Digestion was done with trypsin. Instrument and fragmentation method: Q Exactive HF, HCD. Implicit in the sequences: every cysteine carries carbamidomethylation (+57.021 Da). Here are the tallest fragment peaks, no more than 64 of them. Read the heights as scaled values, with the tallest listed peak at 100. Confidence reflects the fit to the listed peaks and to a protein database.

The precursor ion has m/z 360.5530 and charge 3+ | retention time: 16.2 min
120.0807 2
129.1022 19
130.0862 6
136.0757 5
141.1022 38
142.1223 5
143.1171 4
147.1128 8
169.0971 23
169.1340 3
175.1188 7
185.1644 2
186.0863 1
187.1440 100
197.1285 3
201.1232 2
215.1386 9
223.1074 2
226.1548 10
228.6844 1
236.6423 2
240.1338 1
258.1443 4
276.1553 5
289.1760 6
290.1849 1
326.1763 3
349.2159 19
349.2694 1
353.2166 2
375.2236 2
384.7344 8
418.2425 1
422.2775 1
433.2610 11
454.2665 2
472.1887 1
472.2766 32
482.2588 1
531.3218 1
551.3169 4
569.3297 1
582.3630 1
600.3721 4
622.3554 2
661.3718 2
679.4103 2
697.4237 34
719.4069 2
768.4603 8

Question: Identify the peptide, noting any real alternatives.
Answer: TIPAPKPVEK
Confidence in the match: 99%

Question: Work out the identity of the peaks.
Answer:
mz,ion
129.1022,y1-18
130.0862,y1-17
141.1022,int PA-28
147.1128,y1
169.0971,int PA
187.1440,a2
197.1285,b2-18
215.1386,b2
226.1548,int PK
236.6423,y4^2
258.1443,y2-18
276.1553,y2
289.1760,y8^3
349.2159,y6^2
353.2166,b7^2
375.2236,y3
384.7344,y7^2
422.2775,int PKPV
433.2610,y8^2
454.2665,y4-18
472.2766,y4
551.3169,int PKPVE
582.3630,y5-18
600.3721,y5
679.4103,y6-18
697.4237,y6
768.4603,y7